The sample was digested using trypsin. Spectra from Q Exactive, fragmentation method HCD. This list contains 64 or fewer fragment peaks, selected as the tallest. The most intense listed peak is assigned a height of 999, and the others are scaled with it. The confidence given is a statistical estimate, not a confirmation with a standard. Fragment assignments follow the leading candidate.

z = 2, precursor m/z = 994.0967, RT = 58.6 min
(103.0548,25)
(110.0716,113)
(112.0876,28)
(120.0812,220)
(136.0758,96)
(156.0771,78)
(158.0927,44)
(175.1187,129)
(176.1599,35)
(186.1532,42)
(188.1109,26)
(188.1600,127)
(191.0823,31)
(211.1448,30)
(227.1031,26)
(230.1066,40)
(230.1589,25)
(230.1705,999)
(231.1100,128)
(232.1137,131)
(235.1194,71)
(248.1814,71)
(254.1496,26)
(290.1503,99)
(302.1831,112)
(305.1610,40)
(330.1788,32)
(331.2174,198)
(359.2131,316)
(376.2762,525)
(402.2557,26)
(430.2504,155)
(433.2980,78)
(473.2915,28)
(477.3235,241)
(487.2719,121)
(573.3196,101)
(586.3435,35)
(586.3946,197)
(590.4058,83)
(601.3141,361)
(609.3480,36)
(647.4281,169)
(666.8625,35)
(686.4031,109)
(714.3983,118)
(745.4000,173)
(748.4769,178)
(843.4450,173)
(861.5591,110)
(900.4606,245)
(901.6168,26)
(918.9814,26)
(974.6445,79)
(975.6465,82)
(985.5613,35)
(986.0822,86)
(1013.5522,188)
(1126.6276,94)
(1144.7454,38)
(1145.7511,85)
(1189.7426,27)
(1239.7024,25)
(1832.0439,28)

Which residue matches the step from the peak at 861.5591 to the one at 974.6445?
The peaks are 113.0854 apart, matching leucine or isoleucine (L/I) with residue mass 113.0841.

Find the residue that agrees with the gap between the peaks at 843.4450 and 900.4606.
A residue mass of 57.0215, that of glycine (G), matches the observed gap of 57.0156.

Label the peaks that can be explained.
y_1 = 376.28, y_2 = 477.32, y_3 = 590.41, y_4 = 647.43, y_5 = 748.48, y_6 = 861.56, y_7 = 974.64, y_9 = 1144.75, b_1 = 359.21, b_2 = 430.25, b_3 = 487.27, b_4 = 601.31, b_5 = 714.40, b_6 = 843.45, b_7 = 900.46, b_8 = 1013.55, b_9 = 1126.63, a_1 = 331.22, a_2 = 402.26, a_4 = 573.32, a_5 = 686.40, tag ion = 230.17, y_7 iso1 = 975.65

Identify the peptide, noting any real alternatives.
[TMT6plex]-EAGNLEGILLTGLTK[TMT6plex] 99%

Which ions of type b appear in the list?
b1, b2, b3, b4, b5, b6, b7, b8 and b9.

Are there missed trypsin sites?
No site was missed.

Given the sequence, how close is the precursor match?
That is an error of +1.1 ppm, since the calculated m/z is 994.0956.